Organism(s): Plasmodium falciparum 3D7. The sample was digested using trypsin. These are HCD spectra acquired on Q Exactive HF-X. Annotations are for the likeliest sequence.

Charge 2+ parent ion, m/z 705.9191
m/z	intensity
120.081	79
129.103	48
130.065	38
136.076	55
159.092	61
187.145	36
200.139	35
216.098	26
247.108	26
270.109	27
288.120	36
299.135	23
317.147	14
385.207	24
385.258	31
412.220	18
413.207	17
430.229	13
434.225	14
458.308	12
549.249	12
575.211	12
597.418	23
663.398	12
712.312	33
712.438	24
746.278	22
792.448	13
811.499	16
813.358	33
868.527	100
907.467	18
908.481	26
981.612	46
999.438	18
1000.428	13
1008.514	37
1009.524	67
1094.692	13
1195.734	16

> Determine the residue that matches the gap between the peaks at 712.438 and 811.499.
The interval measures 99.061 and matches valine (V), residue mass 99.068.

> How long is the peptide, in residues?
Residue count: 13.

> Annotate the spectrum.
385.258: y3, 597.418: y5, 712.438: y6, 811.499: y7, 868.527: y8, 981.612: y9, 1094.692: y10, 1195.734: y11, 216.098: b2, 317.147: b3, 430.229: b4, 299.135: b3-H2O, 412.220: b4-H2O, 413.207: b4-NH3, 385.207: int IGVD

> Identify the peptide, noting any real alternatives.
QSTIIGVDLVPIR
P(correct): 99%

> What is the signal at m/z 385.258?
m/z 385.258 is identified as y3, representing the last 3 residues (PIR), charge 1+.

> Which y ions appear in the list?
y3, y5, y6, y7, y8, y9, y10 and y11.

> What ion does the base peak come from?
m/z 868.527 is y8: the last 8 residues (GVDLVPIR), charge 1+.

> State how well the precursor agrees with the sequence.
Error in ppm: -0.4 (calculated m/z 705.9194).